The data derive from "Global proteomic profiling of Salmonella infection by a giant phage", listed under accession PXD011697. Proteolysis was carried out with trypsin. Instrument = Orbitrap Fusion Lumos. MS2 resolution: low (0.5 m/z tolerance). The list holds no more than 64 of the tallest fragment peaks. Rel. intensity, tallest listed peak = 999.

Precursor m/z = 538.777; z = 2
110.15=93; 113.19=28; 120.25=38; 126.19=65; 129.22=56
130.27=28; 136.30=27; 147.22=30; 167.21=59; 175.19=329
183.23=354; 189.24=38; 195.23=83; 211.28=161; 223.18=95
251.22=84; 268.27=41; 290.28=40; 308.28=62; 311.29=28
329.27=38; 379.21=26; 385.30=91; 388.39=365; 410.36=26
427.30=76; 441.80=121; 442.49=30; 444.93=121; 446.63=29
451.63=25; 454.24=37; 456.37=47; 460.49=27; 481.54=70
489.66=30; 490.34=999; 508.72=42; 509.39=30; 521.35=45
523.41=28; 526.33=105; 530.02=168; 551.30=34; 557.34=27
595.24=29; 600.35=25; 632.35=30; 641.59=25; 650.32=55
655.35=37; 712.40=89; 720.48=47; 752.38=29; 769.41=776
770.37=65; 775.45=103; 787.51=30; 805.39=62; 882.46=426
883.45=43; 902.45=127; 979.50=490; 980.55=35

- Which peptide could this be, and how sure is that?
  PPLGGEVHDR
Conf.: almost certain, 99%

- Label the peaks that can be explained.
  490.34 -> y9^2, 769.41 -> y7, 979.50 -> y9, 882.46 -> y8, 175.19 -> y1, 530.02 -> precursor-H2O^2, 902.45 -> b9, 441.80 -> y8^2, 526.33 -> y4, 110.15 -> Imm-H, 385.30 -> y7^2 or b8-H2O^2, 712.40 -> y6, 195.23 -> b2, 427.30 -> y3, 770.37 -> y7+i, 308.28 -> b3, 167.21 -> a2, 650.32 -> b7, 883.45 -> y8+i, 655.35 -> y5, 980.55 -> y9+i, 551.30 -> b6, 787.51 -> b8, 632.35 -> b7-H2O, 509.39 -> y4-NH3, 752.38 -> y7-NH3

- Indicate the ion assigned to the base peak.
  Assignment for m/z 490.34: y9^2, i.e. the last 9 residues (PLGGEVHDR), charge 2+.

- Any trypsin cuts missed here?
  Zero missed sites.

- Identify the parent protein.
  Uncharacterized protein (SPN3US_0111, G5DEK4), residues 26 to 35.